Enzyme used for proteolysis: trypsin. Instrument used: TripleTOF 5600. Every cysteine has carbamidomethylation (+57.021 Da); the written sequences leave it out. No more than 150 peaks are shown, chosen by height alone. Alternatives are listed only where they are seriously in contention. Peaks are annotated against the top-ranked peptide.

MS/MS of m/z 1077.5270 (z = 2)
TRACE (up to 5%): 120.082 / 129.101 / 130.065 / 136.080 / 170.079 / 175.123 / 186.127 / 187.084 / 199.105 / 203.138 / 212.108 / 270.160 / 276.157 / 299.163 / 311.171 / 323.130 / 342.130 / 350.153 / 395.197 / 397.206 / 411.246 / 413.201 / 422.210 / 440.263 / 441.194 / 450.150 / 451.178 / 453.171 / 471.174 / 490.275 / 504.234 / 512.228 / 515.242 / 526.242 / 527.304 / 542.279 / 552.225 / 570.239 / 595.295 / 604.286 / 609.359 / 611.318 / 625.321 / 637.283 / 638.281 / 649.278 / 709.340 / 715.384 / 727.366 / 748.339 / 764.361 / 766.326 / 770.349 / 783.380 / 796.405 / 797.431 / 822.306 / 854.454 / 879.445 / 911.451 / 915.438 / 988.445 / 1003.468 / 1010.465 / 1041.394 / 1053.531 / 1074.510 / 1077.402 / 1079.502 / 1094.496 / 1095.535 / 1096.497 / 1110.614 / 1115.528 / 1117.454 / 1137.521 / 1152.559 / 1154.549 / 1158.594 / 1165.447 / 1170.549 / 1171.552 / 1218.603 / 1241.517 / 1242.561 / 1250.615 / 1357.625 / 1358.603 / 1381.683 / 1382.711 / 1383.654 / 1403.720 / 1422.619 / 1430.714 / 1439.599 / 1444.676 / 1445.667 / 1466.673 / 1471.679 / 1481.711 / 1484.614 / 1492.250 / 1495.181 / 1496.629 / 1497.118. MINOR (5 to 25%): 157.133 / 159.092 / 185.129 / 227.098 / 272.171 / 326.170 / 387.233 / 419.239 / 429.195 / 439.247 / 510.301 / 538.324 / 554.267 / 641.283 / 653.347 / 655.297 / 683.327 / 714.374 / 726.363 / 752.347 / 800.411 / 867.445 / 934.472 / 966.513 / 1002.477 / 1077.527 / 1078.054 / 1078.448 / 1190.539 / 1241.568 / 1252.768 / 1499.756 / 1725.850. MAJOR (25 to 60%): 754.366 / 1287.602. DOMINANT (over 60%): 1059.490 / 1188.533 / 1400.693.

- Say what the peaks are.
  y2 272.171
y3 419.239
y4 490.275
y5 653.347
y6 800.411
y7 915.438
y8 1002.477
y9 1059.490
y10 1188.533
y11 1287.602
y12 1400.693
y13 1499.756
y15 1725.850
b2 185.129
b4 429.195
b5 526.242
b6 655.297
b7 754.366
b8 867.445
b9 966.513
b10 1095.535
b11 1152.559
y6-NH3 783.380
y12-NH3 1383.654
b6-H2O 637.283
a2 157.133
a7 726.363
prec 2+ 1077.527
internal PEV 326.170
internal EDP 342.130
internal EDPE 471.174
internal PEVLV 538.324
immonium F 120.082
a7 M+1 727.366

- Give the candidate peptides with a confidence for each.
  AIEDPEVLVEGSDFYAFPR (99%)